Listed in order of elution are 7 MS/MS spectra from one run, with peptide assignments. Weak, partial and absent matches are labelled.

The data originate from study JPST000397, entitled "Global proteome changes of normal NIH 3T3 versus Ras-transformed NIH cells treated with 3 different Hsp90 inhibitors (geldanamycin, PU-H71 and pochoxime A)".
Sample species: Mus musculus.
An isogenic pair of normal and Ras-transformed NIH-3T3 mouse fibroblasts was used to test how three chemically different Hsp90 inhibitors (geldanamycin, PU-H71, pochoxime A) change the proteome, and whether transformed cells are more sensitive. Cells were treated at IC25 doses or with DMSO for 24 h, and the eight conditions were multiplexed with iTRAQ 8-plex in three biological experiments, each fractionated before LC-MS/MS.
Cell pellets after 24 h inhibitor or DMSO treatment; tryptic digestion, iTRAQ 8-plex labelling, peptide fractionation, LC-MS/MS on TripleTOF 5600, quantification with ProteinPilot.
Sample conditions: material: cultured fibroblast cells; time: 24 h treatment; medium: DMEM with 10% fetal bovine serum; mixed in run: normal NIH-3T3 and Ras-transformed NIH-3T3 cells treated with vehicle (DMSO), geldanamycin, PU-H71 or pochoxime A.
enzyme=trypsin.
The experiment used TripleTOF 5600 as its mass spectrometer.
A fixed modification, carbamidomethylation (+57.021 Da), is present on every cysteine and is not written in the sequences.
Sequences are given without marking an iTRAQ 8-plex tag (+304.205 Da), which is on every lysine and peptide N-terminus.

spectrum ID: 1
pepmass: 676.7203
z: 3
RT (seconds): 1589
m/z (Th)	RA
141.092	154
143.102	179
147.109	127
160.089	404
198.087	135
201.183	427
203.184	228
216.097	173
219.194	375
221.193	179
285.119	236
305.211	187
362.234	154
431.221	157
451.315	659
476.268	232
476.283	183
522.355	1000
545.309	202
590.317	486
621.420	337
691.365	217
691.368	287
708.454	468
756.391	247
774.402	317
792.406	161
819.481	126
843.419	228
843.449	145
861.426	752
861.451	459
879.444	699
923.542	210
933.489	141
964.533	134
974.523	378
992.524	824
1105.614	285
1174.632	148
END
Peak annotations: 198.087 is int(NT-H2O); 216.097 is int(NT); 305.211 is cleaved tag; 362.234 is b1; 451.315 is y1; 476.283 is b2; 522.355 is y2; 590.317 is b3; 621.420 is y3; 691.368 is b4; 708.454 is y4; 774.402 is b5-H2O; 792.406 is b5; 819.481 is y5-NH3; 861.426 is b6-H2O; 879.444 is b6; 923.542 is y6; 964.533 is a7; 974.523 is b7-H2O; 992.524 is b7; 1105.614 is b8; 1174.632 is b9-H2O
Call: GNNTTSLLSQSVAK 99%
Molecular formula: C72[13C]14H150N24[15N]2O29
Theoretical neutral mass: 2027.1472 Da
Protein: Cytochrome b-c1 complex subunit 2, mitochondrial (Uqcrc2, Q9DB77)
Position in protein: 302-315
Taxon: Mus musculus

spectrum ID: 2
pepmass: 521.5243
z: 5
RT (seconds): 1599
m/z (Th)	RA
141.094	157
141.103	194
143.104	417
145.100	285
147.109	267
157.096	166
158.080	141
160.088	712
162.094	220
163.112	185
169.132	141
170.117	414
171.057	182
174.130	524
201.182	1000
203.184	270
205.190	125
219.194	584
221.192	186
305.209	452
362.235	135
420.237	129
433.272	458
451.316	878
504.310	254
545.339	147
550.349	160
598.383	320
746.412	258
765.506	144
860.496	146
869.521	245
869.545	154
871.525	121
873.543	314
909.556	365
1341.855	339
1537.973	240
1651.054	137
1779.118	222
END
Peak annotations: nothing assigned
Call: no reliable match

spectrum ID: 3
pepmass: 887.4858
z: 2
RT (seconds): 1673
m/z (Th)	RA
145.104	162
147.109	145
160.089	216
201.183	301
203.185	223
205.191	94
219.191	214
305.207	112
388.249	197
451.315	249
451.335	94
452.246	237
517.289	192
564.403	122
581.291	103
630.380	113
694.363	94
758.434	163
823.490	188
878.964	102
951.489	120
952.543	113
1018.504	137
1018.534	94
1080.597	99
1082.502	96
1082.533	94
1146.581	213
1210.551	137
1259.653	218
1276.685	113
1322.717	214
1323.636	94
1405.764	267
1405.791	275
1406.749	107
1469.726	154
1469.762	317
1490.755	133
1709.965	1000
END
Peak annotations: 451.315 is y1; 452.246 is b1; 517.289 is b2-CH4SO; 564.403 is y2; 581.291 is b2; 694.363 is b3; 758.434 is b4-CH4SO; 823.490 is y4; 878.964 is prec-NH3(2+); 951.489 is b5; 952.543 is y5; 1080.597 is y6; 1082.502 is b6; 1210.551 is b7; 1259.653 is b8-CH4SO; 1322.717 is y8; 1323.636 is b8
Call: M[+15.9949]ELQEMQLK 99%
Molecular formula: C62[13C]14H132N18[15N]2O23S2
Theoretical neutral mass: 1772.9626 Da
Protein: Tropomyosin beta chain (Tpm2, P58774)
Position in protein: 141-149
Taxon: Mus musculus

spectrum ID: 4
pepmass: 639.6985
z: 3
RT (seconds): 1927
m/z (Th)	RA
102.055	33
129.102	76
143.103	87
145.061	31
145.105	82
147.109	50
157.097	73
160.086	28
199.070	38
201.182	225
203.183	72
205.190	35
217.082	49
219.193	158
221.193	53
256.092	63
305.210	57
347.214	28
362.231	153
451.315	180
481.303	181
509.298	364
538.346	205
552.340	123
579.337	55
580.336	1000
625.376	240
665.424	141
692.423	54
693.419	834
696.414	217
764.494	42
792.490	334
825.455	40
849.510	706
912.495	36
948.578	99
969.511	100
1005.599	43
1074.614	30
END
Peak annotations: 102.055 is Imm-E; 129.102 is int(VG-CO); 145.061 is int(GS); 157.097 is int(VG); 199.070 is int(SE-H2O); 217.082 is int(SE); 305.210 is cleaved tag; 362.231 is b1; 451.315 is y1; 481.303 is a2; 509.298 is b2; 538.346 is y2; 552.340 is a3; 580.336 is b3; 625.376 is y3; 665.424 is a4; 693.419 is b4; 696.414 is y4; 764.494 is a5; 792.490 is b5; 825.455 is y5; 849.510 is b6; 912.495 is y6; 948.578 is b7; 969.511 is y7; 1005.599 is b8; 1074.614 is b9-H2O
Call: GFALVGVGSEASSK 99%
Molecular formula: C71[13C]14H141N21[15N]2O26
Theoretical neutral mass: 1916.0829 Da
Protein: Cleavage and polyadenylation specificity factor subunit 6 (Cpsf6, Q6NVF9)
Position in protein: 125-138
Taxon: Mus musculus

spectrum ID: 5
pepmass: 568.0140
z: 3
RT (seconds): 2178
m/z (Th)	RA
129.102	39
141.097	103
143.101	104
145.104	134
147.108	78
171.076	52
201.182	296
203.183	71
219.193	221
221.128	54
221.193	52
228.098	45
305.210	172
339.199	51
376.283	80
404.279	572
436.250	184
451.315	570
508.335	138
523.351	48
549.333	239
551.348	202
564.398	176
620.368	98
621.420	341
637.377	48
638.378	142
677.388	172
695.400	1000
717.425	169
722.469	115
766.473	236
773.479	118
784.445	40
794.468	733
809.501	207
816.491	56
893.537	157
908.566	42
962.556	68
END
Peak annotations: 305.210 is cleaved tag; 376.283 is a1; 404.279 is b1; 451.315 is y1; 523.351 is a2; 551.348 is b2; 564.398 is y2; 620.368 is b3-H2O; 621.420 is y3; 638.378 is b3; 677.388 is b4-H2O; 695.400 is b4; 722.469 is y4; 766.473 is a5; 794.468 is b5; 809.501 is y5; 893.537 is b6; 908.566 is y6; 962.556 is b7-H2O
Call: VFSGVVSTGLK 99%
Molecular formula: C64[13C]14H132N18[15N]2O21
Theoretical neutral mass: 1701.0286 Da
Protein: Elongation factor 2 (Eef2, P58252)
Position in protein: 416-426
Taxon: Mus musculus
Further peaks fit a co-eluting peptide: MLPAVTFEGK, 3+, precursor 567.67. Ions: 508.335 is y2; 549.333 is b2; 637.377 is y3; 717.425 is b4; 784.445 is y4; 816.491 is b5

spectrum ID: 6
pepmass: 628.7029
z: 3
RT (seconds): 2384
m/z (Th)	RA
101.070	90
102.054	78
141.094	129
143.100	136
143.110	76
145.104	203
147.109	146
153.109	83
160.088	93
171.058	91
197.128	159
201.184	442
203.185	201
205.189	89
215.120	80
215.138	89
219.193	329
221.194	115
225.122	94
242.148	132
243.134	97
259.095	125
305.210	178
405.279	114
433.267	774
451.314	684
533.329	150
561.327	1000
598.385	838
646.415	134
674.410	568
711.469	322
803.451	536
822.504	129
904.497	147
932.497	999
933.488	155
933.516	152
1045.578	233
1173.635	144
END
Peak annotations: 101.070 is Imm-Q; 102.054 is Imm-E; 215.138 is int(LE-CO); 225.122 is int(LE-H2O); 242.148 is int(QL); 243.134 is int(LE); 305.210 is cleaved tag; 405.279 is a1; 433.267 is b1; 451.314 is y1; 533.329 is a2; 561.327 is b2; 598.385 is y2; 646.415 is a3; 674.410 is b3; 711.469 is y3; 803.451 is b4; 822.504 is y4-NH3; 904.497 is a5; 932.497 is b5; 1045.578 is b6; 1173.635 is b7
Call: QQLEELQLFK 99%
Molecular formula: C72[13C]14H142N20[15N]2O24
Theoretical neutral mass: 1883.0978 Da
Protein: Pseudouridylate synthase 7 homolog (Pus7, Q91VU7)
Position in protein: 176-185
Taxon: Mus musculus

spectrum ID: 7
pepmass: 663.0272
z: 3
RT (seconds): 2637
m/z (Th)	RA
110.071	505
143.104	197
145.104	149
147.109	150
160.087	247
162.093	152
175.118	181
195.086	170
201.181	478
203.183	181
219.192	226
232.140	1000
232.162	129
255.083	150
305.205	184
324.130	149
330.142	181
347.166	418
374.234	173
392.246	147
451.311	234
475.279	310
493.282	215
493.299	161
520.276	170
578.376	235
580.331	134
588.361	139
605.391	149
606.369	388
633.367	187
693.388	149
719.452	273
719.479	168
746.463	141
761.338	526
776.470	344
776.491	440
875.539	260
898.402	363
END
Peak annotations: nothing assigned
Call: unknown